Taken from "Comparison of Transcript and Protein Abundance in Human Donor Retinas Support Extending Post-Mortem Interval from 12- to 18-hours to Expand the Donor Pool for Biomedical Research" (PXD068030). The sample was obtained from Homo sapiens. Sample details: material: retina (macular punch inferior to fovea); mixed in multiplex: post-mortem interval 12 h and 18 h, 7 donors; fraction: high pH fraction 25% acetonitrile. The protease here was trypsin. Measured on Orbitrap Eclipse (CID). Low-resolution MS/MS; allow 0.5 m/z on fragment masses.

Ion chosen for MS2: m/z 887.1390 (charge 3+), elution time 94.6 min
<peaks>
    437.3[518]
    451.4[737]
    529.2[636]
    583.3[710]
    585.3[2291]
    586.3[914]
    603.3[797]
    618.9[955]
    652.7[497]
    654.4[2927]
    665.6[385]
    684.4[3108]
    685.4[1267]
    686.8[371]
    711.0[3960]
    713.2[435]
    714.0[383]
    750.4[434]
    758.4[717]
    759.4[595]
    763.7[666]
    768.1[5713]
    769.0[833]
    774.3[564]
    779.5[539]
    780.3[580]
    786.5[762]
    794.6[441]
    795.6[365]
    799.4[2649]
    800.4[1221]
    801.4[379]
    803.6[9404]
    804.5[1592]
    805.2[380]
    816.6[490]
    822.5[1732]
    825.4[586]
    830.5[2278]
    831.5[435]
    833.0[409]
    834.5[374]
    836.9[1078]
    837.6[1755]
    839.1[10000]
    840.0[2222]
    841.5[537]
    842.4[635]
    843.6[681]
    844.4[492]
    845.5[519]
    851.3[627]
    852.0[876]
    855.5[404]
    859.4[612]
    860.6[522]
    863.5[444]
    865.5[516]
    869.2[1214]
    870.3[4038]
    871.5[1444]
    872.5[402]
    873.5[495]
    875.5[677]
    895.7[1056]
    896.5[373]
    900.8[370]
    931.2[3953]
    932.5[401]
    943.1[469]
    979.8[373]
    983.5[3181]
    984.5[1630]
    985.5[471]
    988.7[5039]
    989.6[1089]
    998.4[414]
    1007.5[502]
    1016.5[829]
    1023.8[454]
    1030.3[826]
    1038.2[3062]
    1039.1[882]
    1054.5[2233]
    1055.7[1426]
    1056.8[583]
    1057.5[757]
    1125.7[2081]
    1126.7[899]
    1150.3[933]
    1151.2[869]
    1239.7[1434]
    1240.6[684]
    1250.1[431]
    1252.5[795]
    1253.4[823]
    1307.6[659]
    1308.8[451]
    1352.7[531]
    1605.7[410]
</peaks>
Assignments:
y5	585.3
y6 +V	684.4
y7 +D	799.4
y8 +A	870.3
y9 +L	983.5
y10 +A	1054.5
y11 +A	1125.7
y12 +N	1239.7
y13 +L	1352.7
y19++	1016.5
b4	758.4
b5 +D	873.5
b5++	437.3
b7++ +YE	583.3
b8++ +A	618.9
b9 +A	1307.6
b9++	654.4
b10++ +L	711.0
b11++ +N	768.1
b12 +A	1605.7
b12++	803.6
b13++ +A	839.1
b14++ +L	895.7
b15++ +A	931.2
b16++ +D	988.7
b17++ +V	1038.2
b5-H2O	855.5
a5	845.5
y5 13C	586.3
y6 13C	685.4
y7 13C	800.4
y8 13C	871.5
y9 13C	984.5
y11 13C	1126.7
y12 13C	1240.6
Best match: (+304.21)-ARPEDYEAALNAALADVPELAR [high, 99%]
Precursor error: +0.5 ppm | Intensity explained: 64% | Bonds covered: 14 of 21 | Protein's organism: Homo sapiens | Order not fixed by the main ion series: A1-P3, Y6-E7, P18-R22